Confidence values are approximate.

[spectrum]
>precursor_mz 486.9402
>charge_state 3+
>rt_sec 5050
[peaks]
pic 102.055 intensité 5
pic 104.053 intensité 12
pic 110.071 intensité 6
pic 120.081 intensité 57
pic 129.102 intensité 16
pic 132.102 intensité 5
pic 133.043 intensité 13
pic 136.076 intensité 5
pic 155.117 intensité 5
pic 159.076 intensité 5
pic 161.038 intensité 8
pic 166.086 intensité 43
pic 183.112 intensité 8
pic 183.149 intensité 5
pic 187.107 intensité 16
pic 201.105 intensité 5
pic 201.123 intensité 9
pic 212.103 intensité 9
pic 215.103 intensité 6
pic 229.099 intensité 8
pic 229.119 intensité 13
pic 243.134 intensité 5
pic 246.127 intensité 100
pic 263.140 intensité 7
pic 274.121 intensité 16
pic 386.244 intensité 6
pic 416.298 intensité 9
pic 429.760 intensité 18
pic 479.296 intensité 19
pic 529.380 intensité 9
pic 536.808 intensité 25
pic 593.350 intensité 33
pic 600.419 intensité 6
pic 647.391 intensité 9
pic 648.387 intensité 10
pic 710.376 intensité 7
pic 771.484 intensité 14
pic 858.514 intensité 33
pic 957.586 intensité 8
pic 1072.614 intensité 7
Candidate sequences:
* C(cam)ILDVSGNAIKRL, secure, 99%
Modifications: carbamidomethylation on C1
Backbone bonds with an ion: 9 of 12
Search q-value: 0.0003
Stretches of unproven order: C1-I2, G7-N8, K11-R12
Marked peaks:
132.102 → y1
133.043 → a1
187.107 → internal-VS
201.123 → internal-LD-CO
215.103 → internal-DV
229.119 → internal-LD
246.127 → a2
274.121 → b2
386.244 → y7(2+)
416.298 → y3
429.760 → y8(2+)
479.296 → y9(2+)
529.380 → y4
536.808 → y10(2+)
593.350 → y11(2+)
600.419 → y5
771.484 → y7
858.514 → y8
957.586 → y9
1072.614 → y10

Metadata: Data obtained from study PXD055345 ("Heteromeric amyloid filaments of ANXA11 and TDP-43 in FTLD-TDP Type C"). Sample origin: Homo sapiens. Sample conditions: material: prefrontal cortex, sarkosyl-insoluble filament extract; clinical group: FTLD-TDP type C; extract: sarkosyl-insoluble, chymotrypsin digest; fraction: 1. The proteins were cleaved with chymotrypsin. The spectra come from Q Exactive Plus, and fragmentation was by HCD.